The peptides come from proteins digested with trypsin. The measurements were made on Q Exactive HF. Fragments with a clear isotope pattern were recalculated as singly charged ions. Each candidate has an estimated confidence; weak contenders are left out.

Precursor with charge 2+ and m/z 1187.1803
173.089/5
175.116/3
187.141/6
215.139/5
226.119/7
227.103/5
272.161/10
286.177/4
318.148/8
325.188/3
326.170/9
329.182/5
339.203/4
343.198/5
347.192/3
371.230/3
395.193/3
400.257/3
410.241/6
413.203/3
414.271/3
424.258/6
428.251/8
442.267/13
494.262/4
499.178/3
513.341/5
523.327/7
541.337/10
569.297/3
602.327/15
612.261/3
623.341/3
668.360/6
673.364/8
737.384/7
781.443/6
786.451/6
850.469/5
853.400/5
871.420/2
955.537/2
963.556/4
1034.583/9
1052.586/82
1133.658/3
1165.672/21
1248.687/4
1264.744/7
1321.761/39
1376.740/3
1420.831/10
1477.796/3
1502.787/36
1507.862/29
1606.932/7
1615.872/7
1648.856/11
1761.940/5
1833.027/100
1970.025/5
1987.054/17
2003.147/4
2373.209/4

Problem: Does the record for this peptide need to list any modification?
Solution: Negative.

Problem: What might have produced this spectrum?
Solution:
1) TAVVGLPEVSVGVIPGGGGTQLLPR [99%]

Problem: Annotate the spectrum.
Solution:
* 175.116 = y1 +R
* 955.537 = y10
* 1165.672 = y12 +IP
* 1264.744 = y13 +V
* 1420.831 = y15 +VG
* 1507.862 = y16 +S
* 1606.932 = y17 +V
* 1833.027 = y19 +PE
* 2003.147 = y21 +GL
* 173.089 = b2 +TA
* 272.161 = b3 +V
* 371.230 = b4 +V
* 428.251 = b5 +G
* 541.337 = b6 +L
* 1321.761 = b14
* 410.241 = b5-H2O
* 523.327 = b6-H2O
* 1034.583 = b11-H2O
* 400.257 = a5
* 513.341 = a6
* 227.103 = internal PE
* 286.177 = internal VSV
* 325.188 = internal IPGG
* 326.170 = internal PEV
* 343.198 = internal TQL
* 413.203 = internal PEVS
* 569.297 = internal PEVSVG

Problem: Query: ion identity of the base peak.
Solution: m/z 1833.027 = y19; the last 19 residues (PEVSVGVIPGGGGTQLLPR), charge 1+.